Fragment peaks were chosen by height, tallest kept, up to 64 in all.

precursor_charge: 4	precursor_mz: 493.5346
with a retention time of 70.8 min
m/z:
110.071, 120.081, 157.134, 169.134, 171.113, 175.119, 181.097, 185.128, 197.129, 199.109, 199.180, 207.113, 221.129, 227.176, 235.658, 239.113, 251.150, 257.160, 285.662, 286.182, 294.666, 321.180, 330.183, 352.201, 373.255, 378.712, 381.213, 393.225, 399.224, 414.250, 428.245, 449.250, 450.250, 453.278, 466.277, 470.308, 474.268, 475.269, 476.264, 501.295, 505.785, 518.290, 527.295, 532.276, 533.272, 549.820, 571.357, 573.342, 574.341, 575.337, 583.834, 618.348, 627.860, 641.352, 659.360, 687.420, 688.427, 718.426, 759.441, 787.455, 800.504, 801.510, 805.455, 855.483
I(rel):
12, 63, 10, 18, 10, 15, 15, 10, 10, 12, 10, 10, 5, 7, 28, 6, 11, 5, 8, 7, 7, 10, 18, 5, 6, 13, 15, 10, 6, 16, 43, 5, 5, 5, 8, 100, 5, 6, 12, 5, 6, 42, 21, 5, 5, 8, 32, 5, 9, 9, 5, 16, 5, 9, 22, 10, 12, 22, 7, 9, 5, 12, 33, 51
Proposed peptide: HLLHSAPVPTLSFTPVVR, 99%
Matched intensity: 77% | Source protein: Sialic acid binding Ig like lectin 1 (Siglec1, A0ABK0M248) | Protein's organism: Rattus norvegicus | Order taken from the database: H1-L2, L3-H4, P9-T10
What each peak is: [(110.071, "imm(H)"), (120.081, "imm(F)"), (169.134, "internal PV-28"), (171.113, "internal PT-28"), (175.119, "y1"), (181.097, "internal PT-18"), (197.129, "internal PV"), (199.109, "internal PT"), (199.180, "internal LL-28"), (227.176, "internal LL"), (235.658, "y4^2"), (251.150, "b2"), (257.160, "y2-17"), (285.662, "b5-18^2"), (286.182, "y5^2"), (294.666, "b5^2"), (321.180, "b6-18^2"), (330.183, "b6^2"), (373.255, "y3"), (378.712, "b7^2"), (399.224, "internal PTLS"), (428.245, "b8^2"), (453.278, "y4-17"), (470.308, "y4"), (501.295, "b4"), (518.290, "b10-18^2"), (527.295, "b10^2"), (549.820, "y10-18^2"), (571.357, "y5"), (583.834, "b11^2"), (618.348, "b12-18^2"), (641.352, "b6-18"), (659.360, "b6"), (718.426, "y6"), (787.455, "y7-18"), (805.455, "y7"), (855.483, "b8")]

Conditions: The sample material stems from Rattus norvegicus. Sample conditions: material: decellularized polycaprolactone fiber reinforced biotube. Proteolysis: trypsin. Instrument: Orbitrap Fusion (fragmentation by HCD).